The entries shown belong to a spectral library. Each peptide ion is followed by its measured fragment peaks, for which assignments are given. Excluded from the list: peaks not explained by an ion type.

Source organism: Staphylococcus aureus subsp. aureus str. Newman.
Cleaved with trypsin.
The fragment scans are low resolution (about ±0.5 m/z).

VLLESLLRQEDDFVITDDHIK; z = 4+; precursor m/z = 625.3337
213.16: 2.1 <b2>
512.38: 2.7 <y4>
659.60: 2.7 <y11++>
723.58: 8.6 <y12++>
725.23: 15.3 <y18+++>
728.40: 5.8 <y6>
762.91: 100.0 <y19+++>
779.87: 3.4 <b13++>
800.57: 14.4 <y20+++>
829.62: 5.5 <b14++>
841.59: 6.7 <y7>
Reliability: 99%

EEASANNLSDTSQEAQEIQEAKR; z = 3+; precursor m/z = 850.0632
259.08: 1.8 <b2>
312.26: 3.3 <b3-H2O>
316.27: 3.1 <y5++>
374.42: 2.0 <y3>
437.29: 3.2 <y7++>
503.48: 3.0 <y4>
631.48: 7.0 <y5>
698.38: 8.5 <b7-H2O>
699.39: 10.4 <b7-NH3>
705.68: 10.3 <y19-H2O+++ or y19-NH3+++>
708.96: 10.7 <y12++>
764.16: 13.8 <y21+++>
811.54: 20.1 <b8-H2O>
816.90: 34.4 <y14++>
838.44: 51.4 <b16++>
860.62: 42.2 <y15++>
908.05: 8.4 <y16-H2O++>
917.08: 55.6 <y16++>
974.13: 57.4 <y17++>
1031.07: 100.0 <y18++>
1066.74: 50.6 <y19++>
1110.22: 63.0 <y20++>
1145.77: 53.8 <y21++>
1184.52: 2.7 <y10-NH3>
1347.44: 2.6 <b13>
Reliability: 99%